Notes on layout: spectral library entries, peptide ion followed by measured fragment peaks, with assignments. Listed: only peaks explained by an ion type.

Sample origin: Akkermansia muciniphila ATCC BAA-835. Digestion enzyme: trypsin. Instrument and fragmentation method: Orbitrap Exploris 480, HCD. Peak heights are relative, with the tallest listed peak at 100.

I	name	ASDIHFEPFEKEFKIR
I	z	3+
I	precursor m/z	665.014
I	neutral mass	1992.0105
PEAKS
102.055,18.1 = imm E; 110.071,47.7 = imm H; 120.081,22.0 = imm F; 131.081,10.3 = a2; 159.076,10.5 = b2
175.119,25.7 = y1; 249.123,10.9 = int(FE-CO); 251.149,10.1 = int(IH); 256.093,28.3 = b3-H2O; 274.103,46.9 = b3
277.118,11.4 = int(FE); 285.135,20.6 = int(HF); 288.202,8.5 = y2; 337.703,8.5 = y5-H2O(2+); 374.170,9.1 = int(FEP)
396.166,13.9 = int(HFE-H2O); 402.242,8.7 = y6-NH3(2+); 410.756,25.7 = y6(2+); 414.177,18.1 = int(HFE); 416.298,13.1 = y3
449.210,12.1 = b8(2+); 466.275,8.7 = y7-H2O(2+); 475.274,10.2 = y7(2+); 496.251,18.9 = a5; 524.245,32.4 = b5
563.367,57.0 = y4; 573.980,25.2 = y13(3+); 597.338,100.0 = y9(2+); 612.322,14.5 = y14(3+); 641.331,23.1 = y15(3+)
652.853,23.6 = y10-H2O(2+); 659.009,27.5 = precursor-H2O(3+); 661.856,13.5 = y10(2+); 671.313,18.8 = b6; 692.409,85.9 = y5
735.393,56.1 = y11(2+); 800.357,57.6 = b7; 803.922,80.2 = y12(2+); 820.506,46.1 = y6; 917.983,13.5 = y14(2+)
949.546,31.2 = y7; 1044.473,16.3 = b9; 1096.622,9.0 = y8; 1173.526,17.0 = b10; 1193.668,39.1 = y9
Confidence: 0.99

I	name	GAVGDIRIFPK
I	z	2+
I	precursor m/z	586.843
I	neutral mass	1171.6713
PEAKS
101.071,16.6 = a2; 120.081,21.9 = imm F; 129.066,12.2 = b2; 129.102,86.6 = y1-H2O; 130.086,8.9 = y1-NH3
147.113,26.7 = y1; 200.139,10.4 = a3; 226.155,19.0 = y2-H2O; 228.135,12.2 = b3; 244.165,100.0 = y2
387.256,15.8 = y6(2+); 391.237,9.4 = y3; 473.279,16.5 = y8(2+); 522.813,55.7 = y9(2+); 558.340,15.2 = y10(2+)
660.422,8.7 = y5; 669.365,15.6 = b7; 773.504,57.8 = y6; 782.453,22.0 = b8; 888.537,15.9 = y7
901.524,31.7 = a9; 928.523,10.7 = y8-NH3; 929.522,94.0 = b9; 945.552,96.9 = y8; 1044.608,34.0 = y9
Confidence: 0.99

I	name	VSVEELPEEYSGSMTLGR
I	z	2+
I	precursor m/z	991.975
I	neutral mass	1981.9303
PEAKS
159.113,2.5 = a2; 175.118,1.5 = y1; 187.108,5.9 = b2; 201.123,1.8 = int(VE-CO); 227.102,1.9 = int(PE)
229.118,4.2 = int(VE); 232.140,3.3 = y2; 243.134,1.8 = int(EL); 259.092,8.9 = int(EE); 268.165,7.5 = b3-H2O
298.140,2.4 = int(SVE-H2O); 316.150,4.5 = int(SVE); 345.224,1.8 = y3; 354.167,2.9 = int(EEL-H2O); 356.145,3.1 = int(PEE)
358.161,8.3 = int(VEE); 372.176,7.6 = int(EEL); 397.208,2.5 = b4-H2O; 415.219,5.0 = b4; 445.192,12.9 = int(SVEE)
446.273,2.6 = y4; 471.245,4.3 = int(VEEL); 516.267,2.4 = a5; 526.249,6.1 = b5-H2O; 544.260,9.3 = b5
577.313,1.6 = y5; 629.352,3.0 = a6; 639.333,3.7 = b6-H2O; 657.343,3.9 = b6; 663.803,7.1 = y12(2+)
720.346,2.2 = y13(2+); 720.843,2.5 = y13(2+) M+1; 721.364,5.6 = y7; 808.397,8.8 = y8; 971.463,10.7 = y9
1100.505,6.6 = y10; 1229.547,4.5 = y11; 1308.586,2.9 = y12-H2O; 1309.589,3.2 = y12-H2O M+1; 1326.598,100.0 = y12
1439.684,8.9 = y13; 1568.721,3.7 = y14; 1569.727,4.1 = y14 M+1
Confidence: 0.99

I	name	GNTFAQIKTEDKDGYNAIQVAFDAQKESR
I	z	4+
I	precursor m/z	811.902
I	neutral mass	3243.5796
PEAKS
101.071,37.6 = imm Q; 120.081,44.1 = imm F; 155.045,23.2 = b2-NH3; 172.071,60.8 = b2; 255.109,30.1 = b3-H2O
262.151,53.9 = y2; 273.119,65.6 = b3; 359.696,26.6 = y6(2+); 391.194,22.4 = y3; 402.177,23.6 = b4-H2O
490.743,33.0 = y8(2+); 519.289,31.7 = y4; 526.261,33.2 = y9(2+); 575.796,25.3 = y10(2+); 631.314,23.6 = y11-NH3(2+)
639.825,32.9 = y11(2+); 647.346,28.6 = y5; 696.368,28.1 = y12(2+); 715.344,18.1 = b7-NH3; 718.382,55.4 = y6
719.017,16.3 = y19(3+); 731.885,19.5 = y13(2+); 769.132,27.0 = y27(4+); 769.383,42.6 = y27(4+) M+1; 769.634,31.9 = y27(4+) M+2
788.908,30.8 = y14(2+); 807.399,29.3 = precursor-H2O(4+); 807.646,79.3 = precursor-NH3(4+); 807.896,100.0 = precursor-NH3(4+) M+1; 833.410,70.0 = y7
838.418,36.2 = y22(3+); 876.114,20.7 = y23(3+); 898.950,31.5 = y16(2+); 927.439,40.6 = b17(2+); 942.473,53.7 = y25(3+)
956.464,33.3 = y17(2+); 980.480,93.5 = y8; 983.981,29.1 = b18(2+); 991.498,33.9 = y26(3+); 1025.182,22.1 = y27(3+)
1048.016,27.4 = b19(2+); 1051.517,95.6 = y9; 1150.585,45.1 = y10; 1278.644,31.7 = y11
Confidence: 0.99

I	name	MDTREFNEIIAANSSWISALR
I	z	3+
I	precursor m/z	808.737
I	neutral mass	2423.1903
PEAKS
102.055,42.4 = imm E; 104.053,50.5 = imm M; 120.081,64.9 = imm F; 175.119,33.1 = y1; 446.273,22.8 = y4
512.213,53.5 = b8(2+); 559.357,32.9 = y5; 568.760,39.5 = b9(2+); 745.439,29.4 = y6; 832.466,38.2 = y7
919.504,62.1 = y8; 1023.422,100.0 = b8; 1033.545,70.7 = y9; 1087.546,21.7 = y10-NH3; 1104.587,54.6 = y10
1136.504,72.6 = b9; 1158.598,31.4 = y11-NH3; 1175.623,62.0 = y11; 1288.710,28.7 = y12
Confidence: 0.99